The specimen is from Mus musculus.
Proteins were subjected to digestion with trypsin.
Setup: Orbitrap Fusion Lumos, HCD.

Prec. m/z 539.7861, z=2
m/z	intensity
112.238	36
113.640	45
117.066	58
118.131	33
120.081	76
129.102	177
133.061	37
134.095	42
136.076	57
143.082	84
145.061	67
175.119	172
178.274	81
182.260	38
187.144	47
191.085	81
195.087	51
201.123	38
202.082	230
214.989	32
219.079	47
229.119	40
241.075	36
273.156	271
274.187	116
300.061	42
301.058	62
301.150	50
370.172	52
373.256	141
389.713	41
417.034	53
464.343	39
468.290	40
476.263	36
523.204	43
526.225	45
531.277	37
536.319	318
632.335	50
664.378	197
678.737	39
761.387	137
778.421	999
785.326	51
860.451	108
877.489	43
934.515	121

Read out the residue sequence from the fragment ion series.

Converting the precursor at m/z 539.7861 (2+) to neutral mass gives 1077.558 Da.

Reading the y ions from the C-terminus, with water plus a proton (19.018) as the start:
y1 175.119: +156.101 = R
y2 274.187: +99.068 = V
y3 373.256: +99.069 = V
y4 536.319: +163.063 = Y
y5 664.378: +128.059 = Q
y6 778.421: +114.043 = N
y7 877.489: +99.068 = V
y8 934.515: +57.026 = G
From the last y ion to the intact peptide (MH+): 144.05 = perhaps G + S (order unknown)

b ions: N-terminus first, starting mass one proton (1.007):
b2 145.061: +144.054 = perhaps G + S (order unknown)
b3 202.082: +57.021 = G
b4 301.150: +99.068 = V

Sequence with mass gaps: (144.054 Da)GVNQYVVR.

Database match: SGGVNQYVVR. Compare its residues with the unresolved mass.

144.054: SG, 144.053 by calculation
The whole peptide comes to 1077.557 Da, against 1077.558 measured.

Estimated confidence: firm, 99%
Assignments: 175.119: y1+, 274.187: y2+, 373.256: y3+, 536.319: y4+, 664.378: y5+, 778.421: y6+, 389.713: y6++, 877.489: y7+, 934.515: y8+, 145.061: b2+, 202.082: b3+, 301.150: b4+, 761.387: y6-NH3+, 526.225: b6-NH3+, 117.066: a2+, 273.156: a4+, 531.277: prec-NH3++, 136.076: imm. Y